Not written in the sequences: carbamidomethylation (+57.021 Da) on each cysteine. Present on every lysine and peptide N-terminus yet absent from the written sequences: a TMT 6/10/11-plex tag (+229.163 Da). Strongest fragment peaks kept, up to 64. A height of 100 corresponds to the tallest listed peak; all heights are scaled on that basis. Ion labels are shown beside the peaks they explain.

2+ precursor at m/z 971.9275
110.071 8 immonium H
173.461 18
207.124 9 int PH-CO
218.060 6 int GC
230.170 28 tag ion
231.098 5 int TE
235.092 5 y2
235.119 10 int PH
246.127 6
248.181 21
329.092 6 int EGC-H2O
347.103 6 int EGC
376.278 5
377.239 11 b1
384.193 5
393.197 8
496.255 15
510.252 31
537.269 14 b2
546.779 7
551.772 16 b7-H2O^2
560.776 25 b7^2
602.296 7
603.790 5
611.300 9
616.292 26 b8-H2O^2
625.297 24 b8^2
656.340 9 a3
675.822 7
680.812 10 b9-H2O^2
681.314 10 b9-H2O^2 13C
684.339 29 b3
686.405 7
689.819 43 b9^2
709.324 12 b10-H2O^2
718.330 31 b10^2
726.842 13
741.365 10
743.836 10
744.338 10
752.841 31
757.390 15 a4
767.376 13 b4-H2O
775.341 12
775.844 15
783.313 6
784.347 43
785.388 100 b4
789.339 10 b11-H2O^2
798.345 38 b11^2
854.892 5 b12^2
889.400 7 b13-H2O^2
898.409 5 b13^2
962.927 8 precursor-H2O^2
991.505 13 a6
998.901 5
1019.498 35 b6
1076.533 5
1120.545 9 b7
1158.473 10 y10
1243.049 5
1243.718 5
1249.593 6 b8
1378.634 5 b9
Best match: FCFTPHTEEGCLSE - 99%
Formula: C81[13C]4H124N19[15N]O28S2; Monoisotopic mass: 1941.8440 Da; Precursor error: -1.8 ppm; Explained intensity: 66%; Cleavages seen: 12 of 13; From protein: Fatty acid synthase (FASN, P49327); Residues: 1117-1130; Protein's organism: Homo sapiens; Termini: one end was not made by the enzyme; Order not fixed by the main ion series: P5-H6

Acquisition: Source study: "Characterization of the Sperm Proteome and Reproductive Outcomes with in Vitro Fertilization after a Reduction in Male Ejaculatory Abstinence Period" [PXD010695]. The analysed material came from Homo sapiens. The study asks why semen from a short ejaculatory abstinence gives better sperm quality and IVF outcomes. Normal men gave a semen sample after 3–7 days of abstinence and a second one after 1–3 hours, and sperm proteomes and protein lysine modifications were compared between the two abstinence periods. Experimental condition: material: sperm from semen; clinical group: normal. Digestion: trypsin. Fragmentation was carried out by HCD, with Orbitrap Fusion as the instrument.